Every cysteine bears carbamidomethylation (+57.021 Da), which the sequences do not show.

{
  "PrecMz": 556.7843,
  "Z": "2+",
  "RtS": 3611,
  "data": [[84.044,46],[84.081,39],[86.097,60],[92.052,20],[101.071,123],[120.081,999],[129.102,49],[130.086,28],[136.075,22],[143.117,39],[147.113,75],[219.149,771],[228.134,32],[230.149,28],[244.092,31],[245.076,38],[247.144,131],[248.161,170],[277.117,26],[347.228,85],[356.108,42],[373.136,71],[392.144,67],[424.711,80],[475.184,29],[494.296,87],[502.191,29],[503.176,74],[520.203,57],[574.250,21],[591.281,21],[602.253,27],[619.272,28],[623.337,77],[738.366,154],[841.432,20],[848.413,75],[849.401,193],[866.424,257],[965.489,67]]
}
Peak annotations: 84.044 is immonium E-H2O, 84.081 is immonium K-NH3, 101.071 is immonium Q, 120.081 is immonium F, 129.102 is y1-H2O, 130.086 is y1-NH3, 147.113 is y1, 219.149 is a2, 228.134 is internal-VQ, 230.149 is y2-H2O, 244.092 is internal-QD, 245.076 is internal-DE, 247.144 is b2, 248.161 is y2, 277.117 is internal-EF, 347.228 is y3, 373.136 is internal-QDE, 392.144 is internal-DEF, 424.711 is y7-H2O²⁺, 494.296 is y4, 520.203 is internal-QDEF, 619.272 is b5, 623.337 is y5, 738.366 is y6, 848.413 is y7-H2O, 849.401 is y7-NH3, 866.424 is y7, 965.489 is y8
Peptide: FVQDEFVTK [near certain, 99%]
Modified residues: none
Chemical formula: C52H77N11O16
Calculated monoisotopic mass: 1111.5550 Da
Precursor mass error: -0.8 ppm
Explained intensity: 91%
Residues whose order the peaks leave open: none

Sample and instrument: Sample conditions: organism: bacterioplankton community (unclassified bacteria); material: seawater, 0.2-3 µm filter fraction (free-living bacteria); setting: coastal North Sea, 1 m depth, spring phytoplankton bloom; time: sampling day 7; time of day: 9 pm (late); fraction: gel slice 19. Proteolysis was carried out with trypsin. Instrument and fragmentation method: Q Exactive, HCD.